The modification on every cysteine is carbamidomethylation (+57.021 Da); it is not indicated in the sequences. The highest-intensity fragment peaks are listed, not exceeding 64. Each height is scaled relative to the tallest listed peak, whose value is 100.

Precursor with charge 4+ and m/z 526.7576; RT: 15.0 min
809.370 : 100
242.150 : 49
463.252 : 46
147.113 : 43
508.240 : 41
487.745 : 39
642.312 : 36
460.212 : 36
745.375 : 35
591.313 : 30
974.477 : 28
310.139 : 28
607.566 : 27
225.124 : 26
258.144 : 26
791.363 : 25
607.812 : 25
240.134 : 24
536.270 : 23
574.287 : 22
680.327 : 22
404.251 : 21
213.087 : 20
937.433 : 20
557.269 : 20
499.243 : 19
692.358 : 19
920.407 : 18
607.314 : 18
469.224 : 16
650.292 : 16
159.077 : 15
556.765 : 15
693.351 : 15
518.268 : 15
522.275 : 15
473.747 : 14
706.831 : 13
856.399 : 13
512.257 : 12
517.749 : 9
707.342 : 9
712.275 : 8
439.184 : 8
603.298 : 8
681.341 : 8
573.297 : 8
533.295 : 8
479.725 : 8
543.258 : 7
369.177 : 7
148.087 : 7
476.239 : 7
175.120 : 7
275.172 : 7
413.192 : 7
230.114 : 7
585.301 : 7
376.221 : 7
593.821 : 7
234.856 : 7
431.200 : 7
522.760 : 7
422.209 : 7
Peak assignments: y1 +K 147.113, y2 +Q 275.172, y3 +T 376.221, y4 +S 463.252, y5 +Q 591.313, y6 +T 692.358, b8 2+ 431.200, b9 +I 974.477, b9 2+ 487.745, b10 2+ +P 536.270, b12 2+ +PD 642.312, b13 2+ +E 706.831, y2-NH3 258.144, y5-H2O 573.297, y5-NH3 574.287, y9-H2O 2+ 508.240, y10-H2O 2+ 556.765, int. PPD 310.139, int. PPDE 439.184, y10-H2O 2+ isotope 557.269
First choice: SSEKEGKDIPPDETQSTQK
Confidence: firm
PTMs: none | Error: +2.1 ppm | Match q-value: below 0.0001 | Protein match: Ankyrin-2 (ANK2, Q01484) | Location: 1674-1692 | Taxon: Homo sapiens | Stretches of unproven order: S1-D8, P11-D12

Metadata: Species in the dataset: Homo sapiens and Mus musculus. Conditions of this sample: strain: hiPSC-derived induced neurons; material: induced neurons; time: 3 weeks; extract: postsynaptic density fraction. Digest: trypsin. Instrument: Q Exactive (fragmentation by HCD).